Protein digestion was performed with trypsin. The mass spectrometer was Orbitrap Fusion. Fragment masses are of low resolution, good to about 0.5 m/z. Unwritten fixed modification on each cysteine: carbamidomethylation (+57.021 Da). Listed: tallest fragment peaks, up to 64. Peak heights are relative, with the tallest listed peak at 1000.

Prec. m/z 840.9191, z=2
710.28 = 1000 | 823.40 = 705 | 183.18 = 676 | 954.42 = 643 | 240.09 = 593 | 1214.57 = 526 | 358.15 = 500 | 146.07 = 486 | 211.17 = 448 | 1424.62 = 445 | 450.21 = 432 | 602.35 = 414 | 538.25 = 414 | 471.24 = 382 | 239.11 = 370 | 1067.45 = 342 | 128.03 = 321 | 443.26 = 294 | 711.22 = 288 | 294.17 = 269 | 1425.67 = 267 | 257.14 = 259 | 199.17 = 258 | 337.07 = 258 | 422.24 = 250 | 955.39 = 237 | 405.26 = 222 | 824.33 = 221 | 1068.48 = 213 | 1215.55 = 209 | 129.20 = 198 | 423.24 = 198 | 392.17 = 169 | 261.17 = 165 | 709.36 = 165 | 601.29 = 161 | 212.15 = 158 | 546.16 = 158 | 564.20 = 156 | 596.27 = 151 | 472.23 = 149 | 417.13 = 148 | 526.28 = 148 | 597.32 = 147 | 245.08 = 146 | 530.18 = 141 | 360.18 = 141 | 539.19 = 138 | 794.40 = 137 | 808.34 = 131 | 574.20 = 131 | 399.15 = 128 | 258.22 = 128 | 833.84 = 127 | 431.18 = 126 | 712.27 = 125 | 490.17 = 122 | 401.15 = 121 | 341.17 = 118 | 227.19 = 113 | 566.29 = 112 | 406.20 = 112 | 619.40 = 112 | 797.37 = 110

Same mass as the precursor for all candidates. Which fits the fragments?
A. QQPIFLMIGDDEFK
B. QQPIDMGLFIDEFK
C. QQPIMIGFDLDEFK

Answer: A
Matching the b and y ions to the spectrum gives 10 for A, 6 for B and 7 for C.

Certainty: confident, 99%
Fragment matches:
- 294.17: y2
- 423.24: y3
- 538.25: y4
- 710.28: y6
- 823.40: y7
- 954.42: y8
- 1067.45: y9
- 1214.57: y10
- 1424.62: y12
- 257.14: b2
- 405.26: y3-H2O
- 239.11: b2-H2O
- 240.09: b2-NH3
- 337.07: b3-NH3
- 450.21: b4-NH3
- 596.27: b5-H2O
- 709.36: b6-H2O
- 539.19: y4 M+1
- 711.22: y6 M+1
- 824.33: y7 M+1
- 955.39: y8 M+1
- 1068.48: y9 M+1
- 1215.55: y10 M+1
- 1425.67: y12 M+1